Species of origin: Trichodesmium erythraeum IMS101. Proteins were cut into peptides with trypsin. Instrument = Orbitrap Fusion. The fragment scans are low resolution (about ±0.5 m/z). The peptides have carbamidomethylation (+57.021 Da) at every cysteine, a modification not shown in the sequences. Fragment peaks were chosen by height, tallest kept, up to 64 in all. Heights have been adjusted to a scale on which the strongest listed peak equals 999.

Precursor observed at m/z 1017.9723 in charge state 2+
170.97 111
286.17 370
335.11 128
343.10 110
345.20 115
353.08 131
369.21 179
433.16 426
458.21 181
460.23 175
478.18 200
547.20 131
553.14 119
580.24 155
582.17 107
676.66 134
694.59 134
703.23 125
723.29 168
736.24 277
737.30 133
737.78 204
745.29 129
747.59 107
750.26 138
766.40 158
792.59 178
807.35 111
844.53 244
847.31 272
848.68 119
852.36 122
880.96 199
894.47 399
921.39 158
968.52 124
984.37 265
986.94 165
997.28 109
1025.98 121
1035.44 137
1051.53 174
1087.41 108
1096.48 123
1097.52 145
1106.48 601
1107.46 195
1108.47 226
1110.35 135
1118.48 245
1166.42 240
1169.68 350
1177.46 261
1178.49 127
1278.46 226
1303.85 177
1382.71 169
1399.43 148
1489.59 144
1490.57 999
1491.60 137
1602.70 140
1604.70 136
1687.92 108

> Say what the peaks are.
  345.20 y3 +AVR
  460.23 y4 +D
  1106.48 y10
  1177.46 y11 +A
  1278.46 y12 +T
  1489.59 y14 +PN
  745.29 y14(2+)
  1602.70 y15 +L
  286.17 b2 +VW
  433.16 b3 +M[Oxidation]
  1118.48 a10
  968.52 y17(2+) or b9-18
  1107.46 y10 iso1
  1178.49 y11 iso1

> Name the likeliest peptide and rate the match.
VWM[Oxidation]LPNTAGCQTAEDAVR 99%

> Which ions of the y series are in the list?
y3, y4, y10, y11, y12, y14 and y15.

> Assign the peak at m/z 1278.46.
Ion: y12. m/z: 1278.46. Corresponds to the last 12 residues (TAGCQTAEDAVR), charge 1+.

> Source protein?
Thiazole synthase (thiG, Q112X4), residues 78 to 95.